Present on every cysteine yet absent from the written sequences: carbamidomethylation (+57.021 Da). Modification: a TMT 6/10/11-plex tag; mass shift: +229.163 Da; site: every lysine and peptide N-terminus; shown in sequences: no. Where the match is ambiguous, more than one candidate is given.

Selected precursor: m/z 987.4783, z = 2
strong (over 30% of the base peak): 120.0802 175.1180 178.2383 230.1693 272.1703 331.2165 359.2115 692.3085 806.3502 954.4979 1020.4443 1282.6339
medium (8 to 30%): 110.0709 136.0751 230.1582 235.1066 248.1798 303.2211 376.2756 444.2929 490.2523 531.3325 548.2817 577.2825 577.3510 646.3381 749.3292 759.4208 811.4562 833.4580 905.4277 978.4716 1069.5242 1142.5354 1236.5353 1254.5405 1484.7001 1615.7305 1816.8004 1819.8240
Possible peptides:
1) EMSDGGVDFSFEVIGR, probability 99%
Mods: only the fixed ones | Precursor error: +0.9 ppm | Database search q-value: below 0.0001 | Neutral mass: 1972.942 Da
Fragment matches: 120.0802 = imm(F); 175.1180 = y1; 230.1693 = intact tag; 235.1066 = int(FS); 331.2165 = a1; 359.2115 = b1; 444.2929 = y4; 490.2523 = b2; 577.2825 = b3; 692.3085 = b4; 749.3292 = b5; 806.3502 = b6; 954.4979 = y8; 978.4716 = prec-H2O++; 1020.4443 = b8; 1069.5242 = y9; 1236.5353 = b10-H2O; 1254.5405 = b10; 1282.6339 = y12; 1484.7001 = y14; 1615.7305 = y15

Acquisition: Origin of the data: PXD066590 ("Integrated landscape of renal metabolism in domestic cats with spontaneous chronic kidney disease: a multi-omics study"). The analysed material came from Felis catus. Experimental condition: material: kidney cortex. The peptides result from digestion with trypsin. Tandem mass spectra were obtained on Orbitrap Fusion Lumos.